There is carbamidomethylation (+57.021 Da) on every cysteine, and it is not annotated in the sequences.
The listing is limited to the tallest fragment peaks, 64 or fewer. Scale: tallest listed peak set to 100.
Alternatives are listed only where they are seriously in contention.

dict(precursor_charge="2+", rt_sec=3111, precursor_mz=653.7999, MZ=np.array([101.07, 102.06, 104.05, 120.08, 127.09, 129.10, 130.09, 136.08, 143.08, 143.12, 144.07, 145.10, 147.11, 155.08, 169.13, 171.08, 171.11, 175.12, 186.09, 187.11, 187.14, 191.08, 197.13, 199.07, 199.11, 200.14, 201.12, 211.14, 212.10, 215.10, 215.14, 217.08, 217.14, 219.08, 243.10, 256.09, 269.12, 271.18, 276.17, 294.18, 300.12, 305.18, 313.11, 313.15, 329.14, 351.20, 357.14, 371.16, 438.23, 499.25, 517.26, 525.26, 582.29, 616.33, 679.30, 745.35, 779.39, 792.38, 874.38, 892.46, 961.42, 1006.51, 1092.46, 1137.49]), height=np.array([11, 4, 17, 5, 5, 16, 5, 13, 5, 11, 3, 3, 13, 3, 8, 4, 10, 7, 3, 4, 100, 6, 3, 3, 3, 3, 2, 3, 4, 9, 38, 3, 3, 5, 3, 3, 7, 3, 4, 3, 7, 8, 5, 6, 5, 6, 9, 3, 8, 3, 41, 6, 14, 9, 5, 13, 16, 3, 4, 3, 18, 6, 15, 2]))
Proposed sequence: TLMSEYGSSGFK (confident)
Formula: C57H87N13O20S; Source protein: DNA-directed RNA polymerase subunit beta' (rpoC, A0A0K2G9J9); Protein's organism: Nitrospira moscoviensis; Neutral mass: 1305.585 Da
Fragment matches: 102.06 imm(E) | 104.05 imm(M) | 120.08 imm(F) | 129.10 y1-H2O | 130.09 y1-NH3 | 136.08 imm(Y) | 147.11 y1 | 187.14 a2 | 191.08 int MS-CO | 197.13 b2-H2O | 199.07 int SE-H2O | 215.14 b2 | 217.08 int SE | 219.08 int MS | 276.17 y2-H2O | 294.18 y2 | 351.20 y3 | 438.23 y4 | 525.26 y5 | 582.29 y6 | 745.35 y7 | 874.38 y8 | 961.42 y9 | 1092.46 y10

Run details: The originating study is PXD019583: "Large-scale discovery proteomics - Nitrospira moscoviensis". Source species: Nitrospira moscoviensis. Proteins were proteolysed with trypsin. Instrument = Q Exactive.